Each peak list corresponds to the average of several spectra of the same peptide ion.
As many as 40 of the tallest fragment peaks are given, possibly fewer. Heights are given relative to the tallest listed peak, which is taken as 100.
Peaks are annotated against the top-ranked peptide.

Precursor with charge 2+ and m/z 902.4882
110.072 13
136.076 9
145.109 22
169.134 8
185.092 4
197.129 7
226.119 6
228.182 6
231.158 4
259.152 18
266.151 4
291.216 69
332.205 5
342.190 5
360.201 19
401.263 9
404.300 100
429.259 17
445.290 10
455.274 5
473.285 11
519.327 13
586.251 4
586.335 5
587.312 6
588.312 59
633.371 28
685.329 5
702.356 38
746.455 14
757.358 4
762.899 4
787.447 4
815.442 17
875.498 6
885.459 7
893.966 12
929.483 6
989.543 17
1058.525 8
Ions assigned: 291.216 is y1 | 404.300 is y2 | 519.327 is y3 | 633.371 is y4 | 746.455 is y5 | 875.498 is y6 | 989.543 is y7 | 259.152 is b1 | 360.201 is b2 | 473.285 is b3 | 588.312 is b4 | 702.356 is b5 | 815.442 is b6 | 929.483 is b7 | 1058.525 is b8 | 342.190 is b2-18 | 455.274 is b3-18 | 685.329 is b5-17 | 231.158 is a1 | 332.205 is a2 | 445.290 is a3 | 787.447 is a6 | 145.109 is cleaved tag
Likeliest peptide: [iTRAQ4plex]-NTIDNINEINDIK[iTRAQ4plex]
P(correct): 99%
Modifications: an iTRAQ 4-plex tag on the N-terminus and an iTRAQ 4-plex tag on K13 | Elemental formula: C71[13C]6H130N20[15N]2O27 | Intensity explained: 79% | Order not shown by the fragments: none

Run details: organism=Plasmodium falciparum. Fragmentation was done with HCD.